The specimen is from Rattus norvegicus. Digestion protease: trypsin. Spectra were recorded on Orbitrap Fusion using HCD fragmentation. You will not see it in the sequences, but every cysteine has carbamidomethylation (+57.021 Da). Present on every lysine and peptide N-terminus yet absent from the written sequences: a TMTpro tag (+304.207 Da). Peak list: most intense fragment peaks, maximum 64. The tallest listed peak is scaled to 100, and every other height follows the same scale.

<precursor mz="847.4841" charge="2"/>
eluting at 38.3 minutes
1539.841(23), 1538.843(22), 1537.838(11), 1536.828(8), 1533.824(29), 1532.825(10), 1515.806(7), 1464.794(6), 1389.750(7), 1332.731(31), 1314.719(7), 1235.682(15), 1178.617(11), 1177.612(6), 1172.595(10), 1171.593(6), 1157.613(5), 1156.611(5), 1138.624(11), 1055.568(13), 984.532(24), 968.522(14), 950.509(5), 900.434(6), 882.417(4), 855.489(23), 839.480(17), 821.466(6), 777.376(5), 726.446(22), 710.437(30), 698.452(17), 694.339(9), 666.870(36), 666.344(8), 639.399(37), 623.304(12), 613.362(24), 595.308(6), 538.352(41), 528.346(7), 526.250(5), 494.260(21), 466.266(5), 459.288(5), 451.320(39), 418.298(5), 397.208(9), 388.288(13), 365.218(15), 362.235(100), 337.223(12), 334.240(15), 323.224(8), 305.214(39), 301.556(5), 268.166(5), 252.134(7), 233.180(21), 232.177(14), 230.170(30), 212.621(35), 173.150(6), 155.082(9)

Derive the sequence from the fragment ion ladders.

The precursor is at m/z 847.4841, its charge is 2+, and its neutral mass is 1692.954 Da.

Reading the y ions from the C-terminus, with water plus a proton (19.018) as the start:
y1 451.320: +432.302 = K(+304.21)
y2 538.352: +87.032 = S
y3 639.399: +101.047 = T
y4 710.437: +71.038 = A
y5 839.480: +129.043 = E
y6 968.522: +129.042 = E
y8 1138.624: +170.102 = maybe A + V, or G + L/I; order not shown
y9 1235.682: +97.058 = P
y10 1332.731: +97.049 = P
Going from the last y ion to the whole peptide (MH+): 361.23 = G with the terminal +304.21

b ions, from the N-terminus, starting at a proton (1.007):
b1 362.235: +361.228 = G with the terminal +304.21
b2 459.288: +97.053 = P
b4 613.362: +154.074 = maybe G + P; order not shown
b5 726.446: +113.084 = L/I
b6 855.489: +129.043 = E
b7 984.532: +129.043 = E
b8 1055.568: +71.036 = A
b9 1156.611: +101.043 = T
Remaining mass between the last b ion and MH+ - H2O: 519.34 = maybe K(+304.21) + S; order not shown

b 613.362 plus y 1138.624 differs from the neutral mass plus two protons by 57.02 = G

Answer: the peptide is GPPGLEEATSK, with calculated mass 1692.954 Da. Telling L from I takes more than these masses.

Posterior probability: 99%
Ions assigned: 155.082 [PG internal], 252.134 [PPG internal], 268.166 [PGL internal], 305.214 [whole tag], 334.240 [a1+], 362.235 [b1+], 365.218 [PPGL internal], 397.208 [PGLE internal], 451.320 [y1+], 459.288 [b2+], 494.260 [PPGLE internal], 526.250 [PGLEE internal], 528.346 [a3+], 538.352 [y2+], 613.362 [b4+], 623.304 [PPGLEE internal], 639.399 [y3+], 666.870 [y10++], 698.452 [a5+], 710.437 [y4+], 726.446 [b5+], 821.466 [y5-H2O+], 839.480 [y5+], 855.489 [b6+], 950.509 [y6-H2O+], 968.522 [y6+], 984.532 [b7+], 1055.568 [b8+], 1138.624 [y8+], 1156.611 [b9+], 1157.613 [b9+ isotope], 1235.682 [y9+], 1314.719 [y10-H2O+], 1332.731 [y10+]